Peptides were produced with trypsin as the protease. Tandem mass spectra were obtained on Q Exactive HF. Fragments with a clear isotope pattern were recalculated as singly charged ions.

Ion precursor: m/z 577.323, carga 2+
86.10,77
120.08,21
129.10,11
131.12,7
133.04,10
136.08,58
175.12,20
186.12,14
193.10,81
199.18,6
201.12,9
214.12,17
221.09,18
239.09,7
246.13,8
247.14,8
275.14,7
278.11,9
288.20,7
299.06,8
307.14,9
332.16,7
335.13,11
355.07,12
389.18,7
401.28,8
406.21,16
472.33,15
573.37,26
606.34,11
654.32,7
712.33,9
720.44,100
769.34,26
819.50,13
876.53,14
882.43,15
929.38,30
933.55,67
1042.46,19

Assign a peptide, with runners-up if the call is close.
GYGGVFTALLR (0.99)

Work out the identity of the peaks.
* 86.10 = Imm-L/I
* 120.08 = Imm-F
* 136.08 = Imm-Y
* 175.12 = y1
* 193.10 = a2
* 214.12 = int(GGV)
* 221.09 = b2
* 247.14 = int(VF)
* 278.11 = b3
* 288.20 = y2
* 307.14 = a4
* 335.13 = b4
* 401.28 = y3
* 472.33 = y4
* 573.37 = y5
* 720.44 = y6
* 819.50 = y7
* 876.53 = y8
* 933.55 = y9

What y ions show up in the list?
y1, y2, y3, y4, y5, y6, y7, y8 and y9.

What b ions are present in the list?
b2, b3 and b4.